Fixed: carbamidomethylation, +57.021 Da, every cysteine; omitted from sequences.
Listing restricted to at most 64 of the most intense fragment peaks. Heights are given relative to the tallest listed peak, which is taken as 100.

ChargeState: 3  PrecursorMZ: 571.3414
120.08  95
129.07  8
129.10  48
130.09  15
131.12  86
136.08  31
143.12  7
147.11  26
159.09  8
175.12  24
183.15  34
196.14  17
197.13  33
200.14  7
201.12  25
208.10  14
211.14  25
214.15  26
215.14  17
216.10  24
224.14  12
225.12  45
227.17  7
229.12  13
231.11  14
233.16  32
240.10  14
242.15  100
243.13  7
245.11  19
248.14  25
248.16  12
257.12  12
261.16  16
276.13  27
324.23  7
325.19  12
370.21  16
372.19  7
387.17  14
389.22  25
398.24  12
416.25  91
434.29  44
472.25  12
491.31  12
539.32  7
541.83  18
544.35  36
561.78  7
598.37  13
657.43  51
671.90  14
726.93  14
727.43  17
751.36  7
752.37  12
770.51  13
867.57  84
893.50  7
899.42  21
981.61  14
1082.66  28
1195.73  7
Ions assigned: 242.15 b2 | 120.08 immonium F | 416.25 y4 | 867.57 y8 | 657.43 y6 | 129.10 y1-H2O | 225.12 b2-NH3 | 434.29 y8^2 | 544.35 y5 | 183.15 int. PI-CO | 197.13 int. IT-H2O | 233.16 int. FI-CO | 1082.66 y10 | 276.13 int. QF | 147.11 y1 | 214.15 a2 | 211.14 int. PI | 389.22 int. QFI | 248.14 int. QF-CO | 216.10 int. TN | 541.83 y10^2 | 727.43 y13-H2O^2 13C | 215.14 int. IT | 370.21 b3 | 261.16 int. FI | 130.09 y1-NH3 | 726.93 y13-H2O^2 | 981.61 y9 | 671.90 y12^2 | 770.51 y7 | 598.37 y11^2 | 224.14 b2-H2O | 491.31 y9^2 | 398.24 y4-H2O | 248.16 y2 | 325.19 int. NPI | 257.12 int. QQ | 1195.73 y11 | 324.23 int. PII | 227.17 int. II
Possible identities: {"LQQFITNPIIKPATK": "near certain"}
Mods: none; Precursor mass error: -0.5 ppm; Backbone bonds with an ion: 12 of 14; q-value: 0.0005; Precursor neutral mass: 1711.002 Da; Specificity: one end was not made by the enzyme

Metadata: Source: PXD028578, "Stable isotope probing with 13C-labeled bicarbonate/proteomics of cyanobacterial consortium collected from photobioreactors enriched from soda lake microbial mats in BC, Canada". The sample was taken from Phormidium sp. OSCR. Conditions of this sample: material: cell pellet; treatment: 13C-bicarbonate (2% 13C); setting: stirred photobioreactor, 16:8 h light:dark. The sample was digested using trypsin. The instrument was Q Exactive, and the fragmentation method was HCD.